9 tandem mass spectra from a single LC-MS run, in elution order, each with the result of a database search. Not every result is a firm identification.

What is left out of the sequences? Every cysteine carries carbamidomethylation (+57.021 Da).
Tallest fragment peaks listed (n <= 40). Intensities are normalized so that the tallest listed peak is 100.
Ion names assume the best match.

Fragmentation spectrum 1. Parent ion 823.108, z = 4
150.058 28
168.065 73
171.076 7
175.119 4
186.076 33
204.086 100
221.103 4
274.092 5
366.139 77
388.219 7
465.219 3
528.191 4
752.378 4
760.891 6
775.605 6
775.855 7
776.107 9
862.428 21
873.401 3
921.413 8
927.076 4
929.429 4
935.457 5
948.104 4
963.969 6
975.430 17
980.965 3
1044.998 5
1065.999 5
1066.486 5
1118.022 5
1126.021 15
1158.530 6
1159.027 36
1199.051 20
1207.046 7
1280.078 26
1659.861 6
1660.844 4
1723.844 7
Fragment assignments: none
Candidate peptides: not identified

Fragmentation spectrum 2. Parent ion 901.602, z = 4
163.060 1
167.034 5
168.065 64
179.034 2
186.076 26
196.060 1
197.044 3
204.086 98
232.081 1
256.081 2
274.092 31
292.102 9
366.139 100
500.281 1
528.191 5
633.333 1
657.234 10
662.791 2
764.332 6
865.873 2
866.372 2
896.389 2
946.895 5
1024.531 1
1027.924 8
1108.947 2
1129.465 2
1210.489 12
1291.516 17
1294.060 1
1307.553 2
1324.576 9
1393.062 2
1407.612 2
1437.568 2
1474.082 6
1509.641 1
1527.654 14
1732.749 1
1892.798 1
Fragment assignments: none
Candidate peptides: unidentified

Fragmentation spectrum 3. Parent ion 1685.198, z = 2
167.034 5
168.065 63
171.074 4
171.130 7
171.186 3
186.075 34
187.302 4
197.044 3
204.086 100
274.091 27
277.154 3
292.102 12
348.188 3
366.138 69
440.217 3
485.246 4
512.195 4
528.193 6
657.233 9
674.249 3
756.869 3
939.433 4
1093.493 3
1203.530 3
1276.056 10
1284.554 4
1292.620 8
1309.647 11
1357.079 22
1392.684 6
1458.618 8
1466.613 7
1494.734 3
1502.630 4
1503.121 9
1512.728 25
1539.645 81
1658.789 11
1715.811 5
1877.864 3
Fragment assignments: 348.188 (y3), 485.246 (y4), 277.154 (b2), 440.217 (b3), 168.065 (HexNAc-2H2O oxonium), 186.075 (HexNAc-H2O oxonium), 204.086 (HexNAc oxonium), 274.091 (NeuAc-H2O oxonium), 292.102 (NeuAc oxonium), 366.138 (HexHexNAc oxonium), 512.195 (HexHexNAcFuc oxonium), 528.193 (Hex2HexNAc oxonium), 657.233 (HexHexNAcNeuAc oxonium), 756.869 (Y1++), 939.433 (Y3++), 1309.647 (Y0), 1512.728 (Y1), 1658.789 (Y1+Fuc), 1715.811 (Y2), 1877.864 (Y3)
Candidate peptides:
1. YLYLASN[Glycan:HexNAc4Hex5Fuc1NeuAc1]HSNK, 90%
Modified residues: an N-glycan of composition HexNAc4Hex5Fuc1NeuAc1 on N7 | Theoretical neutral mass: 3368.3812 Da | Explained intensity: 67% | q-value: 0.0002 | Residues the ladder does not order: Y1-L2, L4-N7, S9-K11

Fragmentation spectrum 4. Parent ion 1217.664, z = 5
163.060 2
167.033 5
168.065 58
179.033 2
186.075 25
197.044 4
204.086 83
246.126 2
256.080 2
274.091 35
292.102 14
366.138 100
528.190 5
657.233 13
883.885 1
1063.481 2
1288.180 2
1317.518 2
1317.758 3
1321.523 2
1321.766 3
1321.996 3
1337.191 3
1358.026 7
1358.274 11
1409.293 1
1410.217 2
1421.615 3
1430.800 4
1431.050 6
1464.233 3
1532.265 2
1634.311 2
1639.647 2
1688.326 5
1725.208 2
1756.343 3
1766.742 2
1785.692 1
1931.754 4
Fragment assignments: none
Candidate peptides: unidentified

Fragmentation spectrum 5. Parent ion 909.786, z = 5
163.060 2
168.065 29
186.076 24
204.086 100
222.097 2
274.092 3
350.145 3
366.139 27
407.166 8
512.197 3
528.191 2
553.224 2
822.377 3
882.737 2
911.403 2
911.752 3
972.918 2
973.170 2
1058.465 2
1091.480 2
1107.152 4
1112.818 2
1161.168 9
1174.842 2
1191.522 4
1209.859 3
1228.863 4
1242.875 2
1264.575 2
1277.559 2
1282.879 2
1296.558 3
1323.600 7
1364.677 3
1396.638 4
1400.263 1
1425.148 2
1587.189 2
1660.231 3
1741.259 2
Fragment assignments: none
Candidate peptides: none found

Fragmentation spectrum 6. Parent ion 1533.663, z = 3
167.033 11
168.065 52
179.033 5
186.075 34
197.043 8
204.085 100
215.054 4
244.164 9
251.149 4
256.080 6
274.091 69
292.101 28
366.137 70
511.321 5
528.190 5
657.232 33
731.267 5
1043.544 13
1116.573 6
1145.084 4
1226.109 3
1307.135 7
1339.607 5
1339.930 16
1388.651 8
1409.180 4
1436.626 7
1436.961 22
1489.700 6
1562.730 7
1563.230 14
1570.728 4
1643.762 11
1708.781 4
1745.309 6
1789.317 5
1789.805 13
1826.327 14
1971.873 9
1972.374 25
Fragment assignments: none
Candidate peptides: unknown

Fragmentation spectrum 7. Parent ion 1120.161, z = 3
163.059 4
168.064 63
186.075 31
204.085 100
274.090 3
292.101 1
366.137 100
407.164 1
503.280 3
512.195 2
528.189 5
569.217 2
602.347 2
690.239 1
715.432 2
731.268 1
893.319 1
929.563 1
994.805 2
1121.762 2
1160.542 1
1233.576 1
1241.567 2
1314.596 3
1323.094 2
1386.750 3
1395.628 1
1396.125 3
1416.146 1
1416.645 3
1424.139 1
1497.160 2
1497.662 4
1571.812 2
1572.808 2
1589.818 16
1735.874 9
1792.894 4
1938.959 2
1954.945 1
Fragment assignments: 503.280 (y4), 602.347 (y5), 715.432 (y6), 929.563 (y8), 168.064 (HexNAc-2H2O oxonium), 186.075 (HexNAc-H2O oxonium), 204.085 (HexNAc oxonium), 366.137 (HexHexNAc oxonium), 512.195 (HexHexNAcFuc oxonium), 528.189 (Hex2HexNAc oxonium), 1386.750 (Y0), 1589.818 (Y1), 1735.874 (Y1+Fuc), 1792.894 (Y2), 1938.959 (Y2+Fuc), 1954.945 (Y3)
Candidate peptides:
1. EVNDTLLVNELK with an N-glycan of about 1972 Da, composition not settled, 90%

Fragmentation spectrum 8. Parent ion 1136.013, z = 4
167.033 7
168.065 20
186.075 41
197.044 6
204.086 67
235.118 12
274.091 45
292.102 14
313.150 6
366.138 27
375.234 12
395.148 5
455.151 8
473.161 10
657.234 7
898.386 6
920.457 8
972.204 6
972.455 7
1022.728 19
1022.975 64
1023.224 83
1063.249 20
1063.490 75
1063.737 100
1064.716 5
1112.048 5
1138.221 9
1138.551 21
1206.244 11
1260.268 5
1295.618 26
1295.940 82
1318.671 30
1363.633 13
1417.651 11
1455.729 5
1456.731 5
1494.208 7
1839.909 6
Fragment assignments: none
Candidate peptides: no confident match

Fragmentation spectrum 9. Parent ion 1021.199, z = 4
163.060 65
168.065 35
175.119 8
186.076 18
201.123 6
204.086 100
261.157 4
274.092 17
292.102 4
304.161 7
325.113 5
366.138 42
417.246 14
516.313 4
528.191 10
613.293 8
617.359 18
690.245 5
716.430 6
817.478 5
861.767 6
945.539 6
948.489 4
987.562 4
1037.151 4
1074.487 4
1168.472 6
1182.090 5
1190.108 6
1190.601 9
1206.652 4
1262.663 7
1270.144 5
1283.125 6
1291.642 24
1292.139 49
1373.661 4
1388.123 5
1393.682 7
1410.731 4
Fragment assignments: 175.119 (y1), 304.161 (y2), 417.246 (y3), 516.313 (y4), 617.359 (y5), 716.430 (y6), 817.478 (y7), 945.539 (y8), 1206.652 (y10), 613.293 (b6), 1074.487 (b10), 201.123 (a2), 168.065 (HexNAc-2H2O oxonium), 186.076 (HexNAc-H2O oxonium), 204.086 (HexNAc oxonium), 366.138 (HexHexNAc oxonium), 528.191 (Hex2HexNAc oxonium), 1037.151 (Y4+++), 1190.108 (Y0++), 1291.642 (Y1++), 1190.601 (Y0++ M+1), 1292.139 (Y1++ M+1)
Candidate peptides:
1. DLNGNVFQDAVFNQTVTVIER carrying about 1703 Da of N-glycan of unsettled composition, 90%

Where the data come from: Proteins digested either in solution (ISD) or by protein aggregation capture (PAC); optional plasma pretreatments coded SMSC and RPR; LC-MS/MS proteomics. Peptides were generated by digestion with trypsin. Fragmentation was done with HCD.